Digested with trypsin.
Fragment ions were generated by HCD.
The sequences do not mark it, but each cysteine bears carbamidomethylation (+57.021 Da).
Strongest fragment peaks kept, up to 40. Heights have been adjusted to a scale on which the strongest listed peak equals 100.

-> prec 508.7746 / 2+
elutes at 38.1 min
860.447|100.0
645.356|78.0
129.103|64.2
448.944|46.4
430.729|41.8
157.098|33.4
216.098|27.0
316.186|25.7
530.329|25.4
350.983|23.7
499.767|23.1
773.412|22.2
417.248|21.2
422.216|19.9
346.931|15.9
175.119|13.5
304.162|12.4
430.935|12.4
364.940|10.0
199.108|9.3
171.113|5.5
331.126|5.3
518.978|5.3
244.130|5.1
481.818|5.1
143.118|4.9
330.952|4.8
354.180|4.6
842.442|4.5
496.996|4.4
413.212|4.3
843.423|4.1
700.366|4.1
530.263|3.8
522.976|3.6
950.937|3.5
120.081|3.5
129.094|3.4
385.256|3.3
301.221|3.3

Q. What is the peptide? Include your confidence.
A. GVSQDLLER
Estimated confidence: 0.99

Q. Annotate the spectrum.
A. 129.103: a2 | 157.098: b2 | 175.119: y1 | 216.098: int SQ | 244.130: b3 | 304.162: y2 | 331.126: int SQD | 354.180: b4-H2O | 417.248: y3 | 422.216: y7-NH3 2+ | 430.729: y7 2+ | 499.767: p-H2O 2+ | 530.329: y4 | 645.356: y5 | 773.412: y6 | 842.442: b8 | 843.423: y7-NH3 | 860.447: y7

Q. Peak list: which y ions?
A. y1, y2, y3, y4, y5, y6 and y7.